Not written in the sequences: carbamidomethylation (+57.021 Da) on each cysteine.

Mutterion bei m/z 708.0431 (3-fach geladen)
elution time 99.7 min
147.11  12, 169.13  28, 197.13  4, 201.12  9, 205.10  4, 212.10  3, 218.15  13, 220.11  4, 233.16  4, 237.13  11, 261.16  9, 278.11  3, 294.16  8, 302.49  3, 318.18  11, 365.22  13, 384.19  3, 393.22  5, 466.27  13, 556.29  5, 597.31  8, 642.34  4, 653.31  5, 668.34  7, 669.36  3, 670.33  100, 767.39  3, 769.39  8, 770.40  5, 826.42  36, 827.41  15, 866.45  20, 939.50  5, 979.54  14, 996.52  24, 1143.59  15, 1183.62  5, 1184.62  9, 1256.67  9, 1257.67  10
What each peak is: 147.11 -> y(1) | 169.13 -> internal-PV-CO | 197.13 -> internal-PV | 201.12 -> y(2)-NH3 | 205.10 -> internal-FG | 212.10 -> internal-NP | 218.15 -> y(2) | 233.16 -> internal-LF-CO | 237.13 -> b(2) | 261.16 -> internal-LF | 278.11 -> internal-YN | 294.16 -> b(3) | 318.18 -> internal-LFG | 365.22 -> y(3) | 384.19 -> b(7)^2+ | 393.22 -> b(4) | 466.27 -> y(4) | 556.29 -> b(5) | 597.31 -> y(5) | 642.34 -> a(6) | 653.31 -> b(6)-NH3 | 668.34 -> y(6) | 669.36 -> y(13)-H2O^2+ | 670.33 -> b(6) | 767.39 -> b(7) | 769.39 -> y(7) | 826.42 -> y(8) | 866.45 -> b(8) | 939.50 -> y(9) | 979.54 -> b(9) | 996.52 -> y(10) | 1143.59 -> y(11) | 1183.62 -> b(11) | 1256.67 -> y(12) | 1257.67 -> y(12) isotope
Best candidate: VHGVYNPVLFGLGTAMTFAK
Conf.: 0.99
PTMs: none; Chemical formula: C100H152N24O25S; Error: -0.3 ppm; Cleavages seen: 18 of 19; Precursor neutral mass: 2121.107 Da; Residues whose order the peaks leave open: V1-H2

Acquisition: The biological source of the sample is Microbacterium sp. Proteins were cut into peptides with trypsin. Spectra from Q Exactive HF.